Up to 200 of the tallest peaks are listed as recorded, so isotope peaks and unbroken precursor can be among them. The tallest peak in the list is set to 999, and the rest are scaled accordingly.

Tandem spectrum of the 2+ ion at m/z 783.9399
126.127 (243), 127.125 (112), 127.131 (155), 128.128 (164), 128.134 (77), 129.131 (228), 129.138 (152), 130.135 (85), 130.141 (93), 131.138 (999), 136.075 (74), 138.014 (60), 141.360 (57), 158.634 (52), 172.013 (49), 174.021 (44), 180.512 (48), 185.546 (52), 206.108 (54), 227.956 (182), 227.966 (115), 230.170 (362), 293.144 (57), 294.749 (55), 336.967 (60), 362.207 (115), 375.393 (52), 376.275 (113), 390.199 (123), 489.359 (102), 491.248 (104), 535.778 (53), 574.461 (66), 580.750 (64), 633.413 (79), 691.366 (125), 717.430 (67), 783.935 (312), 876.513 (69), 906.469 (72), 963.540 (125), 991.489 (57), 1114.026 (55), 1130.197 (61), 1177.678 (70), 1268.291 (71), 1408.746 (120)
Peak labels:
| m/z | ion |
|---|---|
| 376.275 | y1 |
| 489.359 | y2 |
| 633.413 | y4 |
| 876.513 | y6 |
| 963.540 | y7 |
| 1177.678 | y9 |
| 390.199 | b1 |
| 491.248 | b2 |
| 691.366 | b4 |
| 991.489 | b7 |
| 362.207 | a1 |
| 783.935 | parent^2+ |
| 230.170 | intact tag |
| 126.127 | reporter ion |
| 127.125 | reporter ion |
| 127.131 | reporter ion |
| 128.128 | reporter ion |
| 128.134 | reporter ion |
| 129.131 | reporter ion |
| 129.138 | reporter ion |
| 130.135 | reporter ion |
| 130.141 | reporter ion |
| 131.138 | reporter ion |
Candidates, best first:
- [+229.1629]-C[+57.0215]TISGWGSIK[+229.1629] - 0.99
Modified residues: a TMT 6/10/11-plex tag on the N-terminus, carbamidomethylation on C1 and a TMT 6/10/11-plex tag on K10
Chemical formula: C64[13C]8H117N15[15N]2O19S
Calculated mass: 1565.8641 Da
Backbone bonds with an ion: 8 of 9
Protein's organism: Drosophila melanogaster
Measured neutral mass: 1565.865 Da

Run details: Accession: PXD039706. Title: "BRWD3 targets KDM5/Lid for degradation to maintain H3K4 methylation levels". Source species: Drosophila melanogaster. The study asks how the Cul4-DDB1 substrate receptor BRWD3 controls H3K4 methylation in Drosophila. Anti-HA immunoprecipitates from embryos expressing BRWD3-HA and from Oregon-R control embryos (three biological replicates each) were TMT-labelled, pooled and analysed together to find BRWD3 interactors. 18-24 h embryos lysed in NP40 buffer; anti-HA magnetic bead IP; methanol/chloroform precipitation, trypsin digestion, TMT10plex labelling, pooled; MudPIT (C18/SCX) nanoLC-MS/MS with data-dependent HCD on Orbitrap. Peptides were produced with trypsin as the protease. Fragmentation was carried out by HCD, with Orbitrap Fusion as the instrument.